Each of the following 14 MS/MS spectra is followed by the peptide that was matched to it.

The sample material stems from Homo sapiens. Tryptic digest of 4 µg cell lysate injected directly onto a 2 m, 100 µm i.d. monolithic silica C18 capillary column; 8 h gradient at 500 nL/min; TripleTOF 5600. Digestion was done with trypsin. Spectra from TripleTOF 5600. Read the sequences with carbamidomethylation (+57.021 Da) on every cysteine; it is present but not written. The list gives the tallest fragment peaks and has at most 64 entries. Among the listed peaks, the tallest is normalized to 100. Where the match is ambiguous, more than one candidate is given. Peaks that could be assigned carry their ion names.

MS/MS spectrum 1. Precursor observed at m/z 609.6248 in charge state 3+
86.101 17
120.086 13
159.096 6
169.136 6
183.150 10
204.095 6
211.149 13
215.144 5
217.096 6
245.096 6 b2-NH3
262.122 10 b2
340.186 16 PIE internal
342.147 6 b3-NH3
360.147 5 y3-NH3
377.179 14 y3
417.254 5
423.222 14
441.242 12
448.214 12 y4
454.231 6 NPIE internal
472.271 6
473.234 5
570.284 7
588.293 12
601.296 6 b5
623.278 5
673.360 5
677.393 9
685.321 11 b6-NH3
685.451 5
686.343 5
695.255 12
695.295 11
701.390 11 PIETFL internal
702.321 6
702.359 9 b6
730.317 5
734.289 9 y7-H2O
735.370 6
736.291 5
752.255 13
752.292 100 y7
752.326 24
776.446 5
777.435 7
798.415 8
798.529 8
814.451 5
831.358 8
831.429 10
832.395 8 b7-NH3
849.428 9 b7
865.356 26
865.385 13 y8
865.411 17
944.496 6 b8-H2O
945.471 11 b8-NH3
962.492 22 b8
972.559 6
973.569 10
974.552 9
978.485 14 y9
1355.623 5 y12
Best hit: FNPIETFLLGSCASDR
Estimated probability: 0.99
Molecular formula: C80H123N21O26S; Mass error: -7.8 ppm; Matched intensity: 45%; Bonds covered: 9 of 15; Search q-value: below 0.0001; Organism: Homo sapiens

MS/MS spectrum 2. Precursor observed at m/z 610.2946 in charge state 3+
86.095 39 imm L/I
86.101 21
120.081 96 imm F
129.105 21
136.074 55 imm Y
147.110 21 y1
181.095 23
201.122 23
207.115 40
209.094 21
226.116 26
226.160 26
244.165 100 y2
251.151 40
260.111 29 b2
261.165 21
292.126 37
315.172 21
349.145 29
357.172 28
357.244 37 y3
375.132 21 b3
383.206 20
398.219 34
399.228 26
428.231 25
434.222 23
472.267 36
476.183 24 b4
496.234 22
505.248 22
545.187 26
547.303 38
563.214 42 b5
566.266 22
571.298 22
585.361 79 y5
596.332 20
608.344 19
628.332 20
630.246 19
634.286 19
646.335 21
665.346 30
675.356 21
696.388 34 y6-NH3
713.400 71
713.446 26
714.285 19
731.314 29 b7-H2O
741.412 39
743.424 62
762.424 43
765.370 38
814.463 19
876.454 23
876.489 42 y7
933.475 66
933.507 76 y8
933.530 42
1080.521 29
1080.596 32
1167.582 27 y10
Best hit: MQDTSVSFGYQLDLPK
Estimated probability: 0.90
Molecular formula: C81H125N19O27S; Mass error: -5.1 ppm; Matched intensity: 35%; Bonds covered: 11 of 15; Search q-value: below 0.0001; Organism: Homo sapiens

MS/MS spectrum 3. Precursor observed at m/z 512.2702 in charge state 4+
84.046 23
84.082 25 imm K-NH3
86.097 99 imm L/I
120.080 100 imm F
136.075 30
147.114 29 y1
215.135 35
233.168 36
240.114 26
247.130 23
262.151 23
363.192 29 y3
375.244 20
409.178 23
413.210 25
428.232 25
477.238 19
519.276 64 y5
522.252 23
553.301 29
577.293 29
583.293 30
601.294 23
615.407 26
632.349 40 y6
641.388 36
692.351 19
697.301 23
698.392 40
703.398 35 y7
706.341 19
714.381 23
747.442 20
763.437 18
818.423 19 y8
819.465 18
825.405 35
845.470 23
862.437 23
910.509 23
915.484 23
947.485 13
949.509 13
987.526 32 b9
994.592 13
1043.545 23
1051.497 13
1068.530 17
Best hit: FKPGVISEELQDALGVTDK
Estimated probability: 0.90
Molecular formula: C91H148N22O31; Mass error: -8.0 ppm; Matched intensity: 34%; Bonds covered: 7 of 18; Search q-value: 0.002; Organism: Homo sapiens

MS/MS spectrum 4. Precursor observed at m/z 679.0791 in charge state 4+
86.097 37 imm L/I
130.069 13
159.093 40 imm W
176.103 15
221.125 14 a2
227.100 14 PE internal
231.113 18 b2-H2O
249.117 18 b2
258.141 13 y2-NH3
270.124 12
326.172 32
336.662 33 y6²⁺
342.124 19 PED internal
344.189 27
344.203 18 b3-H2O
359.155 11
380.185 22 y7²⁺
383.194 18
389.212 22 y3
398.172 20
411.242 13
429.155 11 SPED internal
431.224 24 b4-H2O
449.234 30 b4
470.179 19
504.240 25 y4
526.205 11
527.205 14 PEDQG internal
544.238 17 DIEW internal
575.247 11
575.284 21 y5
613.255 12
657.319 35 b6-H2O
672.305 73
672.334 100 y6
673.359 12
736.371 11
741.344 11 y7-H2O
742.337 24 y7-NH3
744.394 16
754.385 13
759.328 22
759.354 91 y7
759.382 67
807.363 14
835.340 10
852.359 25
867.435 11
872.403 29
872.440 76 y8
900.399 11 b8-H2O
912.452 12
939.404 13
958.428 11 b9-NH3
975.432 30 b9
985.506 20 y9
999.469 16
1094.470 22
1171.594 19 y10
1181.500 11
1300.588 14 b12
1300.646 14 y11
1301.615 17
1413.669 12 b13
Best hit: FTLSPEDQGPLDIEWLISPADNQK
Estimated probability: 0.90
Molecular formula: C122H185N29O41; Mass error: -15.1 ppm; Matched intensity: 59%; Bonds covered: 13 of 23; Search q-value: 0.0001; Organism: Homo sapiens

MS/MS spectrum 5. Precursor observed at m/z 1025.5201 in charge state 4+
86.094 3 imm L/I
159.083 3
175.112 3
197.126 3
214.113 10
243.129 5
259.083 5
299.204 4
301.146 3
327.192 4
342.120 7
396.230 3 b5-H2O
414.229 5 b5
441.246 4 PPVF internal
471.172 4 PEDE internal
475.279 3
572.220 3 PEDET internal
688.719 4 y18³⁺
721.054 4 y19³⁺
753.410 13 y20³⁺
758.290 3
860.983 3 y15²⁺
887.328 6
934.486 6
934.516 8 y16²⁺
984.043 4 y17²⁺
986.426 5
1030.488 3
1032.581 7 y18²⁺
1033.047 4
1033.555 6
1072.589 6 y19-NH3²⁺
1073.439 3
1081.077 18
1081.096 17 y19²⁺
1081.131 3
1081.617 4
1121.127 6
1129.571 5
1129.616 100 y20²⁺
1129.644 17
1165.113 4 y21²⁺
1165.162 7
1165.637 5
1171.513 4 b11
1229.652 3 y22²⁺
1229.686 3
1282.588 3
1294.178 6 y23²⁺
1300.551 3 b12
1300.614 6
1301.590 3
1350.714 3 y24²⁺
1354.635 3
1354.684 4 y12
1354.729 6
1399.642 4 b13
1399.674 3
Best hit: AAALSPEDETWEVLEEAPPPVFPLRPGGLPGLCEWLR
Estimated probability: 0.90
Molecular formula: C188H284N46O55S; Mass error: -1.2 ppm; Matched intensity: 56%; Bonds covered: 14 of 36; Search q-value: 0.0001; Organism: Homo sapiens

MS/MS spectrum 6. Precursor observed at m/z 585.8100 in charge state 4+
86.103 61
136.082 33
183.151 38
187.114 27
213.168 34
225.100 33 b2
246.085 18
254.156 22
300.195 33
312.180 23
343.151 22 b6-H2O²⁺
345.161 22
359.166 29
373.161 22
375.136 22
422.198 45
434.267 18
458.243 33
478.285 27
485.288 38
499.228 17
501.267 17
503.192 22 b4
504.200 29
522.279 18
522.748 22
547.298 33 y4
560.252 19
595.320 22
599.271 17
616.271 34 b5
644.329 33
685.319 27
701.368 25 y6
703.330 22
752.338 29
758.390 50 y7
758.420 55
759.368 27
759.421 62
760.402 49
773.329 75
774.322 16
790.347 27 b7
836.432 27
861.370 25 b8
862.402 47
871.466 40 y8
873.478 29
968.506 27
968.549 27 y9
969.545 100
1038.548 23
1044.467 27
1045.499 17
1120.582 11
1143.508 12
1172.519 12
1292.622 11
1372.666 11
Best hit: HSYDLSSAISVLVPLGGPVLCR
Estimated probability: 0.90
Molecular formula: C104H170N28O31S; Mass error: -8.5 ppm; Matched intensity: 19%; Bonds covered: 10 of 21; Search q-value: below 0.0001; Organism: Homo sapiens

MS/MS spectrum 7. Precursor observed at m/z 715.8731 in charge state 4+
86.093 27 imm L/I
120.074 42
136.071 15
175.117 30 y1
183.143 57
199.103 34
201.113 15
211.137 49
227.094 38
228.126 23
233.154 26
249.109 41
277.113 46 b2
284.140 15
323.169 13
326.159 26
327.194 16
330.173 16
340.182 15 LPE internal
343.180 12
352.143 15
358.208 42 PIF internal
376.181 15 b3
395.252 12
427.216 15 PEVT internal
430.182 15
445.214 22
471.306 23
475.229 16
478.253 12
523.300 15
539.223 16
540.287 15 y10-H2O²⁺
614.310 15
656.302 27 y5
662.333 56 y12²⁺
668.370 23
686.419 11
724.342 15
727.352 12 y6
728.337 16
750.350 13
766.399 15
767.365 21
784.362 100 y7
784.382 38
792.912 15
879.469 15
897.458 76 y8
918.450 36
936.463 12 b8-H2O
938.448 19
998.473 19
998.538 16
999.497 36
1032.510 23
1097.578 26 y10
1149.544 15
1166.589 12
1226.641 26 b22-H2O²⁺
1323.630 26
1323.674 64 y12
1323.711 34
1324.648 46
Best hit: FEVLNYTSIPIFLPEVTIGAHQTDR
Estimated probability: 0.90
Molecular formula: C132H202N32O39; Mass error: -6.1 ppm; Matched intensity: 36%; Bonds covered: 9 of 24; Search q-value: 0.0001; Organism: Homo sapiens

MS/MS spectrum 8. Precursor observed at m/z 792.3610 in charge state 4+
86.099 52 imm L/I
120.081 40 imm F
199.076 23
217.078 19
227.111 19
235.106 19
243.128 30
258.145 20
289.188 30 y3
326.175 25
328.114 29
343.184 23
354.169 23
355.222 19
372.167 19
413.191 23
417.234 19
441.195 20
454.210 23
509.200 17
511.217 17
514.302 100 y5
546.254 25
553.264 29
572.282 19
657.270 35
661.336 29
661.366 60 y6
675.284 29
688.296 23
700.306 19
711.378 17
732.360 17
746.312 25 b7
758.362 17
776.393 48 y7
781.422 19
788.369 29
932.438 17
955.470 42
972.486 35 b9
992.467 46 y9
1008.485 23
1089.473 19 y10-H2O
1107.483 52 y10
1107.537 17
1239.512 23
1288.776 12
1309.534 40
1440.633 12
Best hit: ALESSEELLETANQTLQAMDSEDFPQAAK
Estimated probability: 0.90
Molecular formula: C133H212N34O53S; Mass error: -16.1 ppm; Matched intensity: 36%; Bonds covered: 8 of 28; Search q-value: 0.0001; Organism: Homo sapiens

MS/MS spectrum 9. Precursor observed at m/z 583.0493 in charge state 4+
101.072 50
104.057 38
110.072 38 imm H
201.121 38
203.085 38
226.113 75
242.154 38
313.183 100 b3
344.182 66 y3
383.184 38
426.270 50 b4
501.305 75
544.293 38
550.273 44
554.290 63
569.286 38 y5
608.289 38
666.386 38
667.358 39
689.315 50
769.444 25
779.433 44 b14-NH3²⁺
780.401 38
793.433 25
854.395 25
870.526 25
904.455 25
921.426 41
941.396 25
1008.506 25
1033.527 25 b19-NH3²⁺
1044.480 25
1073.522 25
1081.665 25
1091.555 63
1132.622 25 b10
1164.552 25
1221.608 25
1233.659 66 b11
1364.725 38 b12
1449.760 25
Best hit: ALQLLDEVLHTMPIADPQPLD
Estimated probability: 0.90
Molecular formula: C104H169N25O33S; Mass error: -15.2 ppm; Matched intensity: 30%; Bonds covered: 7 of 20; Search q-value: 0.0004; Organism: Homo sapiens

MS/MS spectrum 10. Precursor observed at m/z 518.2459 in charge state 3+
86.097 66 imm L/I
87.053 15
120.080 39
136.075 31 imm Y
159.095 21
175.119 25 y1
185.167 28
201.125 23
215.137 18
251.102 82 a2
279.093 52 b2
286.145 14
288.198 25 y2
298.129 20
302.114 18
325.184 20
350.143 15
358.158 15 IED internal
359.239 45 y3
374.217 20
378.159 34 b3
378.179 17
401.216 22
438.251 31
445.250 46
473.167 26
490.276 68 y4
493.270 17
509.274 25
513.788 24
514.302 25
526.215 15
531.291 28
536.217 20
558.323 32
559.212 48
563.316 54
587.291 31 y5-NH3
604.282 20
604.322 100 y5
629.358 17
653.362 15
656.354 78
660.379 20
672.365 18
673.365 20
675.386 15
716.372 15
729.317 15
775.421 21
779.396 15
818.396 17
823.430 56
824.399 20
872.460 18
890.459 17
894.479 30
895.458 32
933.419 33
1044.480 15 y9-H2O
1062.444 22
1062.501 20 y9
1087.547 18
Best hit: DYVIEDDVNMAIR
Estimated probability: 0.90
Molecular formula: C66H105N17O24S; Mass error: -5.2 ppm; Matched intensity: 33%; Bonds covered: 8 of 12; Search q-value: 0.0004; Organism: Homo sapiens

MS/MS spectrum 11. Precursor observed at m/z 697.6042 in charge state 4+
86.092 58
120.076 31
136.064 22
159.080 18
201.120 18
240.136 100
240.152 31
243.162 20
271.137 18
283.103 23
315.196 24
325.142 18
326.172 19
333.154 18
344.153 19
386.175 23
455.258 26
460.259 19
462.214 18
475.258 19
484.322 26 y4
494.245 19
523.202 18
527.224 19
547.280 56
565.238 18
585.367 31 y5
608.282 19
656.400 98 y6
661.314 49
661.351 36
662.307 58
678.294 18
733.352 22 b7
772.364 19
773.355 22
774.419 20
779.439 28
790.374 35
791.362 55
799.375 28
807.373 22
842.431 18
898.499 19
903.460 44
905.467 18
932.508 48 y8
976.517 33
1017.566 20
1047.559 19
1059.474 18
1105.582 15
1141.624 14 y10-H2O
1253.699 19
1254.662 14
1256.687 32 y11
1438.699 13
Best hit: SATLCSLPSCPPFIPLNFEATPIVR
Estimated probability: 0.90
Molecular formula: C126H199N31O36S2; Mass error: -9.3 ppm; Matched intensity: 17%; Bonds covered: 6 of 24; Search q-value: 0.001; Organism: Homo sapiens

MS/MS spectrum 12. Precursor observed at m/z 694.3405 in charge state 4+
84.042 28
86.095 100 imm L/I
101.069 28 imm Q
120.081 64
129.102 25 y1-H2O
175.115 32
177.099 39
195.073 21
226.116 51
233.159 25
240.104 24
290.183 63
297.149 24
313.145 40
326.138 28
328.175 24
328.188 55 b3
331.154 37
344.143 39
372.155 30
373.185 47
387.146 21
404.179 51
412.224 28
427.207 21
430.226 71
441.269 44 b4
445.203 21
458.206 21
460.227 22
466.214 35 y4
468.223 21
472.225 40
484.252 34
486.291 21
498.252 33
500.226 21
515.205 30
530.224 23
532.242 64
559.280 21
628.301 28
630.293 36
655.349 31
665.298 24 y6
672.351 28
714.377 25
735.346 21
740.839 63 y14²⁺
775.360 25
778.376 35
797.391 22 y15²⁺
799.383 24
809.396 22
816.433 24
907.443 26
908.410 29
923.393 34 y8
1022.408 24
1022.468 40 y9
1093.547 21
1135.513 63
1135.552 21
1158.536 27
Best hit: IDVLLQQIEELGSEGKVEEAQGMMK
Estimated probability: 0.90
Molecular formula: C118H200N30O42S2; Mass error: -19.8 ppm; Matched intensity: 22%; Bonds covered: 8 of 24; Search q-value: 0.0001; Organism: Homo sapiens

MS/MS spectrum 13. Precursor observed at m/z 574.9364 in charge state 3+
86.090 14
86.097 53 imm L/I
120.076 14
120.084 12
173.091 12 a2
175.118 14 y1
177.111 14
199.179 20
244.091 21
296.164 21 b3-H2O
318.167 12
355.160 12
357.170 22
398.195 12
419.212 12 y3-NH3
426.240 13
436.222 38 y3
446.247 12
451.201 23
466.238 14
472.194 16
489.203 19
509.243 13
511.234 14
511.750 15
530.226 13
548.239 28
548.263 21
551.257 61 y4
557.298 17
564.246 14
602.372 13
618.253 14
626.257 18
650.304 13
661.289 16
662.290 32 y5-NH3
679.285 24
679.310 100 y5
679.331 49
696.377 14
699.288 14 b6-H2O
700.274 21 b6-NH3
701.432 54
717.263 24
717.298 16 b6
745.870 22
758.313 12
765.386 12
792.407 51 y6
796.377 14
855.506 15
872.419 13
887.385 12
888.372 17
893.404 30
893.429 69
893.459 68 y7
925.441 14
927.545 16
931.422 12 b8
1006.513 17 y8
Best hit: EALENCITLQDFNR
Estimated probability: 0.99
Molecular formula: C72H115N21O26S; Mass error: -9.8 ppm; Matched intensity: 38%; Bonds covered: 7 of 13; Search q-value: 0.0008; Organism: Homo sapiens

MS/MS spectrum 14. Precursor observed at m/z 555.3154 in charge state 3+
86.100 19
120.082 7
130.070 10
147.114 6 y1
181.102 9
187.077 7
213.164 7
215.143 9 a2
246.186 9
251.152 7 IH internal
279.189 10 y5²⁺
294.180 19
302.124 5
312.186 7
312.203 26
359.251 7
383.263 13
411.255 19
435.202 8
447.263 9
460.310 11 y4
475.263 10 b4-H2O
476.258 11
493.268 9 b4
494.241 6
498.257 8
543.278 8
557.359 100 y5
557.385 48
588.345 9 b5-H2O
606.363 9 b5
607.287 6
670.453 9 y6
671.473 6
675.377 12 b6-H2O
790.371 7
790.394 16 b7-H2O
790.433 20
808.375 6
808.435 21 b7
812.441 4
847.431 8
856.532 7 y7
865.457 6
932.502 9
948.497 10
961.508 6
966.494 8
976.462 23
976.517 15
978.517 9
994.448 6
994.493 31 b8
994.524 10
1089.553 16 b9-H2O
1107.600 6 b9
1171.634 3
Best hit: ELIHISDWLPTLVK
Estimated probability: 0.99
Molecular formula: C79H126N18O21; Mass error: -6.1 ppm; Matched intensity: 41%; Bonds covered: 7 of 13; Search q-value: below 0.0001; Organism: Homo sapiens